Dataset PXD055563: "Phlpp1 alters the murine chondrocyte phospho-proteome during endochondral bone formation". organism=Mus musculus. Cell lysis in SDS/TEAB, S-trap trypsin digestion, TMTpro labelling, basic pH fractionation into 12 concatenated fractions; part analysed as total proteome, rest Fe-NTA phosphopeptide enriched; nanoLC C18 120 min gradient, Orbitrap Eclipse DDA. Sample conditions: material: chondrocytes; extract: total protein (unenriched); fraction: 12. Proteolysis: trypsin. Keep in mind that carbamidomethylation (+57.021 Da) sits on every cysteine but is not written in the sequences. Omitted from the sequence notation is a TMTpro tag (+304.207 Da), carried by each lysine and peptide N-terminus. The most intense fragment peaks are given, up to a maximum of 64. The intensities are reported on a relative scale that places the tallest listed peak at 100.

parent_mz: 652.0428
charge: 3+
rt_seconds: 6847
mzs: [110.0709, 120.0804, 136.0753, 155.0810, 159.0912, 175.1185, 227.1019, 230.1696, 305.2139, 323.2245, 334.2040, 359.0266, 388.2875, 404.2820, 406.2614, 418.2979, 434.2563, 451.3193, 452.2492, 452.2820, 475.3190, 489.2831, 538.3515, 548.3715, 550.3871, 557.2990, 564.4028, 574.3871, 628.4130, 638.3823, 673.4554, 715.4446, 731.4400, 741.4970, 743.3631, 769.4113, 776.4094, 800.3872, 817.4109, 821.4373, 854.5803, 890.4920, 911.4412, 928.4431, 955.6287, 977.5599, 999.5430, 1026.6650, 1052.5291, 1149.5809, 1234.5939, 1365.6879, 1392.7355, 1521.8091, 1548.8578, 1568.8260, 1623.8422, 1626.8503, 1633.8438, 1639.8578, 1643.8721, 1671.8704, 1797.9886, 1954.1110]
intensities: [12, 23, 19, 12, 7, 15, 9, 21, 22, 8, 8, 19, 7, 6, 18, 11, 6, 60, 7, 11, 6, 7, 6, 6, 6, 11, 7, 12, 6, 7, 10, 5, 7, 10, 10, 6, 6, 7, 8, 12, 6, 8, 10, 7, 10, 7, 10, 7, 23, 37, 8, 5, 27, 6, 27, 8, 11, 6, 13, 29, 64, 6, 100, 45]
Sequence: HDADGQATLLNLLLR [0.90]
Modifications: only the fixed ones | Molecular formula: C79[13C]7H145N23[15N]2O26 | Precursor error: +5.0 ppm | Bond coverage: 9 of 14 | Residues the ladder does not order: H1-D2, A3-D4, N11-L14
Explained peaks: {"1954.1110": "parent", "305.2139": "whole tag", "175.1185": "y_1", "110.0709": "H immonium", "557.2990": "b_2", "741.4970": "y_6", "743.3631": "b_4", "955.6287": "y_8", "890.4920": "b_14^2+", "977.5599": "parent^2+", "1026.6650": "y_9", "928.4431": "b_6", "800.3872": "b_5", "628.4130": "y_5", "854.5803": "y_7"}